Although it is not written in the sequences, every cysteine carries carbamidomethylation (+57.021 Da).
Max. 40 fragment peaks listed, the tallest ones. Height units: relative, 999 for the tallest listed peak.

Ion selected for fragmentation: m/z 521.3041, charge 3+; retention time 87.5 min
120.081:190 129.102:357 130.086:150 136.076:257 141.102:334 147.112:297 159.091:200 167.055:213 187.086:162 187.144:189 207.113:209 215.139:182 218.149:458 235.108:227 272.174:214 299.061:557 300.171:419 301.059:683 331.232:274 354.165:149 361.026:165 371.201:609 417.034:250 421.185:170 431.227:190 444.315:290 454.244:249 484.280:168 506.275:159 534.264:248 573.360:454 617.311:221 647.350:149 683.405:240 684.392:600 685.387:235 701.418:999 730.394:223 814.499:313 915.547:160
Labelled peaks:
129.102 y1-H2O
130.086 y1-NH3
136.076 immonium Y
147.112 y1
159.091 immonium W
187.144 LT-CO internal
207.113 AY-CO internal
215.139 LT internal
218.149 y2
235.108 AY internal
272.174 a2
300.171 b2
331.232 y3
371.201 b3
421.185 WAY internal
444.315 y4
506.275 a4
534.264 b4
573.360 y5
647.350 b5
683.405 y6-H2O
684.392 y6-NH3
701.418 y6
730.394 b6-H2O
814.499 y7
915.547 y8
Top hit: LWAYLTIQELLAK (prob. 0.99)
Calculated monoisotopic mass: 1560.8916 Da; Precursor mass error: -0.7 ppm; Explained intensity: 68%; Backbone bonds with an ion: 11 of 12; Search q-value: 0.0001; Neutral mass: 1560.890 Da

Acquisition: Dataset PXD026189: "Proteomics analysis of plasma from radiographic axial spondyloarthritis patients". The sample was prepared from Homo sapiens. The sample: material: depleted plasma; treatment: adalimumab; clinical group: axial spondyloarthritis, non-responder. Peptides were produced with trypsin as the protease. The instrument was Q Exactive HF.